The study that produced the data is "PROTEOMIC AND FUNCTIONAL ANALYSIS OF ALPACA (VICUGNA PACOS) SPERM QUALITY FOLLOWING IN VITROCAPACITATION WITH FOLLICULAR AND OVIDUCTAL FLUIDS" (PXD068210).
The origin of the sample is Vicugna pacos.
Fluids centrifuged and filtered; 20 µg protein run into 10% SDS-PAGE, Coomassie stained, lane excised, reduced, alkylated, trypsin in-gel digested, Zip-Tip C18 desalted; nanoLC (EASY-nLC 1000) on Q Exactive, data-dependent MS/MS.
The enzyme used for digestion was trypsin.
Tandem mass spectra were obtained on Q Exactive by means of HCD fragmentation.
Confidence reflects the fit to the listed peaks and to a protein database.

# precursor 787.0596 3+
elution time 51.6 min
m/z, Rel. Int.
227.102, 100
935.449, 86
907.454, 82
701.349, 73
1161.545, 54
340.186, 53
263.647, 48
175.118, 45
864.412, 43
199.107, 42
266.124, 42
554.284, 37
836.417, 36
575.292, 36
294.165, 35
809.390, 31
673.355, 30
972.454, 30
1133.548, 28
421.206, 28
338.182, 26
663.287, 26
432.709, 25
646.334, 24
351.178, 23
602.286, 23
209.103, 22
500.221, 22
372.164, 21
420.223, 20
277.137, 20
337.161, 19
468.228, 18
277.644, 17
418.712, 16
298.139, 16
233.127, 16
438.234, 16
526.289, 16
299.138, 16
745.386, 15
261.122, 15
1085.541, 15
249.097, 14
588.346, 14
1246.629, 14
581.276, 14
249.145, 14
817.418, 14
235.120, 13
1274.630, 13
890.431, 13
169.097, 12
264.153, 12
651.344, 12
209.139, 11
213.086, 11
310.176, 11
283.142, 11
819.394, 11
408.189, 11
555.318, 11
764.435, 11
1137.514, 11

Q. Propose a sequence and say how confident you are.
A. RHPYFYAPELLYYAHQYK
Conf.: confident, 99%

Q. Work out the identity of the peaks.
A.
277.137 → b2-NH3
277.644 → b4++
294.165 → b2
298.139 → APE internal
310.176 → y2
337.161 → AHQ internal
340.186 → PEL internal
351.178 → b5++
372.164 → YAH internal
408.189 → PYF internal
420.223 → y3-H2O
421.206 → y3-NH3
432.709 → b6++
438.234 → y3
468.228 → b7++
500.221 → YAHQ internal
526.289 → a4
554.284 → b4
575.292 → y4
581.276 → b9++
646.334 → y5
673.355 → a5
701.349 → b5
809.390 → y6
836.417 → a6
864.412 → b6
907.454 → a7
935.449 → b7
972.454 → y7
1085.541 → y8
1133.548 → a9
1161.545 → b9
1246.629 → a10
1274.630 → b10

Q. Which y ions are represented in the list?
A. y2, y3, y4, y5, y6, y7 and y8.